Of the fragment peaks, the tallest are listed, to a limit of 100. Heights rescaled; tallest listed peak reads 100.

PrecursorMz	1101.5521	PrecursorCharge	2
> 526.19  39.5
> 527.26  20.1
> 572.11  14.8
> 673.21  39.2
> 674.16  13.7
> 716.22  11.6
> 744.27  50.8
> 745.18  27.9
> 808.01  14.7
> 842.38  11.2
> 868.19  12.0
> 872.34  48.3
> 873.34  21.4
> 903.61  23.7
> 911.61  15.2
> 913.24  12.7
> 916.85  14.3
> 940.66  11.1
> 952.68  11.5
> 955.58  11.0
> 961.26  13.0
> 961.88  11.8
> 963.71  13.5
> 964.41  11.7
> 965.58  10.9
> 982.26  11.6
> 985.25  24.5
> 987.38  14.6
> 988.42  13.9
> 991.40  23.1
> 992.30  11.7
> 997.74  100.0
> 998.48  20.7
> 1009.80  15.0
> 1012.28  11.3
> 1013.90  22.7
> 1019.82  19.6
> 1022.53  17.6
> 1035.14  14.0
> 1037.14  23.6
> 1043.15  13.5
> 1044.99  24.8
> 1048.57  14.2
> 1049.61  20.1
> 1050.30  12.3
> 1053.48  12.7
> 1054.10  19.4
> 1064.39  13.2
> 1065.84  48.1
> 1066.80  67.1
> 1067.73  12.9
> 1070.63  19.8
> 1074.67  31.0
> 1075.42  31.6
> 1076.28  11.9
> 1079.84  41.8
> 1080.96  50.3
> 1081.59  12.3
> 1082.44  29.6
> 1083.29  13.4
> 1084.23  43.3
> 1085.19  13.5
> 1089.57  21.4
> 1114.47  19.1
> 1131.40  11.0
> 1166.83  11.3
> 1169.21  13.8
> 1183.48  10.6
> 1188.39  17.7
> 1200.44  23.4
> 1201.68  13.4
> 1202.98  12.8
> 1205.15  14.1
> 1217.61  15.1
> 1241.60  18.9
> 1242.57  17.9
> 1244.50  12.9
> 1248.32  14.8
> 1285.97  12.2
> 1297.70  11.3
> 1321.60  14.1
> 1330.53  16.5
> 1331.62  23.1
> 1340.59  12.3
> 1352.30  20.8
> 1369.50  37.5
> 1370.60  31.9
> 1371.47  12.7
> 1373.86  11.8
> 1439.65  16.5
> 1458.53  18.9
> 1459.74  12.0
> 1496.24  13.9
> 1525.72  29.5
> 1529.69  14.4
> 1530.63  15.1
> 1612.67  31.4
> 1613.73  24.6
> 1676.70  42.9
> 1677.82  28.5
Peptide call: [Carbamidomethyl]-FANSLSGVQQQLQAFSTYR (confidence 75%); or another sequence or form (confidence 25%)
Fragment matches: {"744.27": "y6", "872.34": "y7", "1676.70": "b15", "526.19": "y4", "673.21": "y5", "1369.50": "y11", "1370.60": "y11 isotope", "1612.67": "y14", "1525.72": "y13", "1677.82": "b15 isotope", "745.18": "y6 isotope", "1613.73": "y14 isotope", "1200.44": "b11-17", "873.34": "y7 isotope", "1241.60": "y10", "1458.53": "b13", "1242.57": "y10 isotope", "1330.53": "b12", "1530.63": "b14 isotope", "572.11": "b5-18", "1529.69": "b14", "674.16": "y5 isotope", "716.22": "b7-18"}

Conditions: The protease here was trypsin. Precursor fragmentation: CID. MS2 resolution: low (0.5 m/z tolerance).